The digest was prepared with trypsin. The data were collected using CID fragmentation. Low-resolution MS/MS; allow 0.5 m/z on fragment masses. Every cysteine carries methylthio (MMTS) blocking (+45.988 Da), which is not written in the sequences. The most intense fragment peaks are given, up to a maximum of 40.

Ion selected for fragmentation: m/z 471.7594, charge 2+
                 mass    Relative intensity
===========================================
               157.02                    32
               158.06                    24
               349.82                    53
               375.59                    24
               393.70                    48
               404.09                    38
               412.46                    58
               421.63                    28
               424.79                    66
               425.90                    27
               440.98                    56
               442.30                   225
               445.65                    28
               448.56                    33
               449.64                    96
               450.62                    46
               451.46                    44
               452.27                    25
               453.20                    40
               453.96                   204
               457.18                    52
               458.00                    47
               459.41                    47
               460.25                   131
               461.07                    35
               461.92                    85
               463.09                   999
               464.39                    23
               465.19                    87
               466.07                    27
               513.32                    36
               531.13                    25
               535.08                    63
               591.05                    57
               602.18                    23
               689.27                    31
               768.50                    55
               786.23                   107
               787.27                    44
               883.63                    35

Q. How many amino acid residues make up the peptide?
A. Number of residues: 9.

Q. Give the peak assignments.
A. 786.23 y8, 412.46 b4, 513.32 y5-H2O, 463.09 prec-H2O^2, 787.27 y8+i

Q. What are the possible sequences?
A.
- RPSAPTTGR [99%]

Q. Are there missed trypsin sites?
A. No, none.

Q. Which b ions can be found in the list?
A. b4.